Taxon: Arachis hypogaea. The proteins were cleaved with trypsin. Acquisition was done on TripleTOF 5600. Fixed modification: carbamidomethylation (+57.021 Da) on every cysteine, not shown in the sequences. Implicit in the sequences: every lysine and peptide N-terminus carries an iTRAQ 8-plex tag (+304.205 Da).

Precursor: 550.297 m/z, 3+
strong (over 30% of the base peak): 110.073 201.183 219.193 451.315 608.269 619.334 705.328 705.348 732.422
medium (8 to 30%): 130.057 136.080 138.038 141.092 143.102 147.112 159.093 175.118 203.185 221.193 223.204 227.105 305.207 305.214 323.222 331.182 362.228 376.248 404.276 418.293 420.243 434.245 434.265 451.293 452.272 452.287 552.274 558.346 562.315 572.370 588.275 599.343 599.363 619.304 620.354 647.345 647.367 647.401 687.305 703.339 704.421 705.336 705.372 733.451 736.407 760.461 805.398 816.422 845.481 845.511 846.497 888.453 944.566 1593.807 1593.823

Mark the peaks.
y(1) (175.118), y(6) (608.269), y(7) (705.328), b(1) (362.228), b(3) (562.315), b(4) (619.334), b(5) (732.422), b(6) (845.511), b(7) (944.566), a(5) (704.421), cleaved tag (305.214)

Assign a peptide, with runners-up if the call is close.
GAEGILVPGGFGDR - firm

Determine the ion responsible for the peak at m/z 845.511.
The annotation at m/z 845.511 is b(6), which stands for the first 6 residues (GAEGIL), charge 1+.

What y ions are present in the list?
y1, y6 and y7.